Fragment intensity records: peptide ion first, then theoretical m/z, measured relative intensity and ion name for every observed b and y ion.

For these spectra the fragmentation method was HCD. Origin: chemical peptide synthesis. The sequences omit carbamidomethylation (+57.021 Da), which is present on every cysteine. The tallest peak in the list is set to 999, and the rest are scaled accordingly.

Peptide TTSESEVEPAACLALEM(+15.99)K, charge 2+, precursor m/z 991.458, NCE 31
147.113;70 (y1),
203.103;155 (b2),
294.148;140 (y2),
419.177;100 (b4),
423.191;112 (y3),
506.209;84 (b5),
536.275;191 (y4),
607.312;227 (y5),
635.252;130 (b6),
720.396;80 (y6),
734.320;102 (b7),
863.363;89 (b8),
880.427;168 (y7),
951.464;163 (y8),
1119.554;999 (y10),
1248.596;459 (y11),
1347.665;144 (y12),
1563.739;72 (y14)

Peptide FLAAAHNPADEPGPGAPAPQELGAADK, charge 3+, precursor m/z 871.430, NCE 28
147.113;24 (y1),
261.160;51 (b2),
262.140;32 (y2),
332.197;38 (b3),
333.177;38 (y3),
403.234;13 (b4),
404.214;29 (y4),
461.235;128 (y5),
464.740;295 (y9²⁺),
474.271;12 (b5),
500.259;24 (y10²⁺),
504.749;22 (b10²⁺),
548.785;177 (y11²⁺),
569.270;19 (b11²⁺),
574.320;79 (y6),
584.304;35 (y12²⁺),
611.330;80 (b6),
617.796;19 (b12²⁺),
646.307;30 (b13²⁺),
661.341;212 (y14²⁺),
694.833;29 (b14²⁺),
703.362;58 (y7),
723.344;70 (b15²⁺),
725.373;263 (b7),
738.378;273 (y16²⁺),
758.863;45 (b16²⁺),
807.389;15 (b17²⁺),
822.426;19 (b8),
831.421;24 (y8),
893.463;59 (b9),
928.473;422 (y9),
999.511;69 (y10),
1008.490;187 (b10),
1096.563;999 (y11),
1137.532;467 (b11),
1140.556;11 (b24²⁺),
1167.600;65 (y12),
1176.564;15 (y25²⁺),
1224.622;55 (y13),
1291.607;146 (b13),
1321.675;46 (y14),
1378.696;54 (y15),
1445.681;17 (b15),
1475.749;34 (y16),
1516.718;86 (b16),
1684.808;18 (b18)

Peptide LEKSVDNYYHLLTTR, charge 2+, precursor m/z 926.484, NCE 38
175.119;999 (y1),
243.134;399 (b2),
276.167;96 (y2),
371.229;129 (b3),
377.214;373 (y3),
458.261;284 (b4),
490.298;424 (y4),
603.382;434 (y5),
672.356;83 (b6),
740.441;487 (y6),
805.420;120 (y13²⁺),
903.505;553 (y7),
1066.568;334 (y8),
1180.611;685 (y9),
1295.638;602 (y10),
1394.706;205 (y11),
1481.738;526 (y12)

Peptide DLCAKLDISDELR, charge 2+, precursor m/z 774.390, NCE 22
175.119;239 (y1),
288.203;370 (y2),
389.149;369 (b3),
417.246;153 (y3),
460.186;404 (b4),
619.305;282 (y5),
660.335;846 (y11²⁺),
701.365;378 (b6),
716.877;999 (y12²⁺),
732.389;464 (y6),
816.392;327 (b7),
847.416;519 (y7),
929.476;156 (b8),
960.500;703 (y8),
1131.535;177 (b10),
1159.632;178 (y10),
1260.578;150 (b11)

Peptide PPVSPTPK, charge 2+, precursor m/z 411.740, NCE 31
147.113;183 (y1),
195.113;80 (b2),
244.166;796 (y2),
294.181;51 (b3),
363.213;999 (y7²⁺),
381.213;75 (b4),
442.266;154 (y4),
529.298;331 (y5),
579.314;409 (b6),
628.366;299 (y6),
725.419;956 (y7)

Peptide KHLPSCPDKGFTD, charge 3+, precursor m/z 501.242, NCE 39
134.045;789 (y1),
235.092;443 (y2),
238.653;30 (b4²⁺),
266.161;548 (b2),
282.169;59 (b5²⁺),
362.184;30 (b6²⁺),
379.245;999 (b3),
382.161;22 (y3),
390.182;78 (y7²⁺),
476.298;18 (b4),
563.330;70 (b5),
567.277;200 (y5),
682.304;107 (y6),
687.311;14 (y12²⁺),
723.361;56 (b6),
779.357;242 (y7),
935.440;14 (b8)

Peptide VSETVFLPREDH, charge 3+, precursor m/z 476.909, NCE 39
156.077;408 (y1),
187.108;242 (b2),
271.104;115 (y2),
327.154;198 (y5²⁺),
383.696;106 (y6²⁺),
400.146;65 (y3),
417.198;50 (b4),
457.230;87 (y7²⁺),
506.764;39 (y8²⁺),
556.247;41 (y4),
653.300;999 (y5),
766.384;379 (y6),
913.453;743 (y7),
1012.521;159 (y8),
1113.569;91 (y9)

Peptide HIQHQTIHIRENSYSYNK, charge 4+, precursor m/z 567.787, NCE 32
147.113;548 (y1),
251.150;582 (b2),
258.638;129 (b4²⁺),
261.156;321 (y2),
322.667;642 (b5²⁺),
373.191;446 (b6²⁺),
379.209;122 (b3),
470.897;230 (y11³⁺),
511.251;139 (y4),
516.268;388 (b4),
586.633;227 (b14³⁺),
615.643;304 (b15³⁺),
630.647;213 (y15³⁺),
637.312;263 (y10²⁺),
705.842;999 (y11²⁺),
708.012;85 (b17³⁺),
711.027;80 (y17³⁺),
745.374;229 (b6),
762.384;501 (y12²⁺),
797.914;98 (b13²⁺),
812.908;449 (y13²⁺),
876.937;109 (y14²⁺),
879.445;121 (b14²⁺),
922.961;369 (b15²⁺),
945.466;97 (y15²⁺)